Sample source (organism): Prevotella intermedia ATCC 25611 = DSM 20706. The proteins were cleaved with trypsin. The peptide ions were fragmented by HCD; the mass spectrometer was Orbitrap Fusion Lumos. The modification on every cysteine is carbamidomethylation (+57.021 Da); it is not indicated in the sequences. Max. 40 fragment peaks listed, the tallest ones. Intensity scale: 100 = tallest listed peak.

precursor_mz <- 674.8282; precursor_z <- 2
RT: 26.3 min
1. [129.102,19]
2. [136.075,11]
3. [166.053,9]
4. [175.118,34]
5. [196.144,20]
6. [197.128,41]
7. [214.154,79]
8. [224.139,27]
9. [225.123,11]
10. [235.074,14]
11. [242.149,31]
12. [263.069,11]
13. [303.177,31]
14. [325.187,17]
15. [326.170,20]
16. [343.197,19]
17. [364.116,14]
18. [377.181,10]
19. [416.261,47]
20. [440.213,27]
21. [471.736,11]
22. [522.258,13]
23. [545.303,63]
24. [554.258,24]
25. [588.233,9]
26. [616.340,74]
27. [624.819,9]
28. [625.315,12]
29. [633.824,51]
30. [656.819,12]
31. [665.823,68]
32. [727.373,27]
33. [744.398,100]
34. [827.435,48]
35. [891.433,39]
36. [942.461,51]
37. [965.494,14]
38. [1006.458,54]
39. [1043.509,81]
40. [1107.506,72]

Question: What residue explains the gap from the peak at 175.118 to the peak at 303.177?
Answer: Observed 128.059, residue mass 128.059, matched to glutamine (Q).

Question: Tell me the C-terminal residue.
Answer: Residue: arginine (R).

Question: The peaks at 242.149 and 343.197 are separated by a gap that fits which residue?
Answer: Difference 101.048, in line with threonine (T) (residue mass 101.048).

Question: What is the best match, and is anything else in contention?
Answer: QLTDM[+15.9949]QAELQR
P(correct): 99%
Runners-up: n/a

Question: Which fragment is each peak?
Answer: y1 (175.12); a2 (214.15); b2-H2O (224.14); b2-NH3 (225.12); internal-DM[+15.9949]-CO (235.07); b2 (242.15); internal-DM[+15.9949] (263.07); y2 (303.18); b3-H2O (325.19); b3-NH3 (326.17); b3 (343.20); internal-TDM[+15.9949] (364.12); y3 (416.26); b4-H2O (440.21); y9-CH4SO²⁺ (522.26); y4 (545.30); y9²⁺ (554.26); b5-NH3 (588.23); y5 (616.34); precursor-H2O²⁺ (665.82); y6-NH3 (727.37); y6 (744.40); y7-CH4SO (827.44); y7 (891.43); y8-CH4SO (942.46); y8 (1006.46); y9-CH4SO (1043.51); y9 (1107.51)